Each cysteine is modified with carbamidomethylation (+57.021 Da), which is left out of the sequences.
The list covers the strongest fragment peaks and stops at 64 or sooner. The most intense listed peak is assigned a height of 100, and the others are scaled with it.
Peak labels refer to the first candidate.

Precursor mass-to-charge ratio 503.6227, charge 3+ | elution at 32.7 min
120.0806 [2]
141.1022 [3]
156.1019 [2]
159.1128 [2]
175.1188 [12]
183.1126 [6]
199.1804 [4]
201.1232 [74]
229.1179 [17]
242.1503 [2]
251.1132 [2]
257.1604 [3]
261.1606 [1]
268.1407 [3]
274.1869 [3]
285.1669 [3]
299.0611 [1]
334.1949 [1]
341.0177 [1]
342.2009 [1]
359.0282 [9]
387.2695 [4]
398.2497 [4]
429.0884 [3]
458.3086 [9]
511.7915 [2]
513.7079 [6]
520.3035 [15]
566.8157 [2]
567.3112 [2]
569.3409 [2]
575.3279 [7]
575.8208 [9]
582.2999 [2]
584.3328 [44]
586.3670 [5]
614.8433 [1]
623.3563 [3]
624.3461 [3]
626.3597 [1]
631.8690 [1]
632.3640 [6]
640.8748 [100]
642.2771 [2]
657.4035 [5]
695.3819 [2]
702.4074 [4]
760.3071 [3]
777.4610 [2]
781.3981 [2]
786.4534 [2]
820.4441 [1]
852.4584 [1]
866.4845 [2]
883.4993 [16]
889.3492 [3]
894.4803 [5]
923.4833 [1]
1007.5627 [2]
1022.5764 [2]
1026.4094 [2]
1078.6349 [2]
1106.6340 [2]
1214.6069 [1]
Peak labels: 175.12 -> y1, 274.19 -> y2, 387.27 -> y3, 458.31 -> y4, 586.37 -> y5, 657.40 -> y6, 786.45 -> y7, 883.50 -> y8, 520.30 -> y9^2, 584.33 -> y10^2, 640.87 -> y11^2, 229.12 -> b2, 342.20 -> b3, 626.36 -> b5, 852.46 -> b7, 257.16 -> y2-NH3, 569.34 -> y5-NH3, 1022.58 -> y9-NH3, 511.79 -> y9-NH3^2, 575.33 -> y10-H2O^2, 575.82 -> y10-NH3^2, 631.87 -> y11-H2O^2, 632.36 -> y11-NH3^2, 201.12 -> a2, 242.15 -> internal-LQ, 285.17 -> internal-QR, 398.25 -> internal-LQR
Top hit: DLLQRPEAQAIVR
P(correct): 99%
PTMs: none
Precursor mass error: -0.5 ppm
Intensity explained: 78%
Precursor neutral mass: 1507.846 Da
Order not shown by the fragments: D1-L2

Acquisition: Digestion of the proteins employed trypsin. What were the spectra measured on? Orbitrap Fusion.